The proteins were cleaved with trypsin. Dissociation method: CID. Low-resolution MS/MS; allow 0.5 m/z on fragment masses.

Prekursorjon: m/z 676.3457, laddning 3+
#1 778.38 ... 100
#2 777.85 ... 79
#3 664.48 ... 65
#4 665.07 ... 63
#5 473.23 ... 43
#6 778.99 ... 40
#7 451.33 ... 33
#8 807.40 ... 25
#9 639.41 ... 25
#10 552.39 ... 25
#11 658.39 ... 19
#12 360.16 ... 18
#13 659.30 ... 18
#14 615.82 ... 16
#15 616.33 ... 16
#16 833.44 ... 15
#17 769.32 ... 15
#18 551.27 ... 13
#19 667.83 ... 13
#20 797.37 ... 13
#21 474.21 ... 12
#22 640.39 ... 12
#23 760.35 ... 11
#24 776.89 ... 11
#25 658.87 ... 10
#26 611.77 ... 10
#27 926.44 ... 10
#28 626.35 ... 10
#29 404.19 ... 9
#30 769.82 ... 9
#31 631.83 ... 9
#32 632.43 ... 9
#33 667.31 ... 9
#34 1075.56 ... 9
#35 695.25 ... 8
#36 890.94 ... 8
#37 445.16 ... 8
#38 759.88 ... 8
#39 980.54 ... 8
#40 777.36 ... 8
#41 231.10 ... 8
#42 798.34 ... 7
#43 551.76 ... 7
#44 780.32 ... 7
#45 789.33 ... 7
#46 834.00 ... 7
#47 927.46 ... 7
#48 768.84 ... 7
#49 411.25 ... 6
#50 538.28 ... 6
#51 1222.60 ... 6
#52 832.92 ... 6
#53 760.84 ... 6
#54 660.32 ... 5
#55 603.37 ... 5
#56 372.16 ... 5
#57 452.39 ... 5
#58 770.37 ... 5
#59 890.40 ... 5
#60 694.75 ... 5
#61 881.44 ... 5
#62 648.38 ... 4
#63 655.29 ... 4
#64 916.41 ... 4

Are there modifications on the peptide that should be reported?
Yes. To report: a TMTpro tag on K15.

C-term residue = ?
The residue is lysine (K).

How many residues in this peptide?
15 residues.

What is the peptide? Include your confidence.
  TEEIPNLENSNFSTK(+304.21) (0.99)

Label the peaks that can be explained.
451.33 [y1]; 552.39 [y2]; 639.41 [y3]; 551.27 [y7 2+]; 615.82 [y8 2+]; 778.38 [y11 2+]; 231.10 [b2]; 360.16 [b3]; 473.23 [b4]; 797.37 [b7]; 926.44 [b8]; 695.25 [b12 2+]; 667.31 [b6-NH3]; 452.39 [y1 isotope]; 474.21 [b4 isotope]; 640.39 [y3 isotope]; 798.34 [b7 isotope]; 927.46 [b8 isotope]

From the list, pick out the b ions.
b2, b3, b4, b7, b8 and b12.

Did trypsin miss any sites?
Missed cleavages: none.

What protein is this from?
Erythroid differentiation-related factor 1 (EDRF1, Q3B7T1), residues 383 to 397.

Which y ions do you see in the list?
y1, y2, y3, y7, y8 and y11.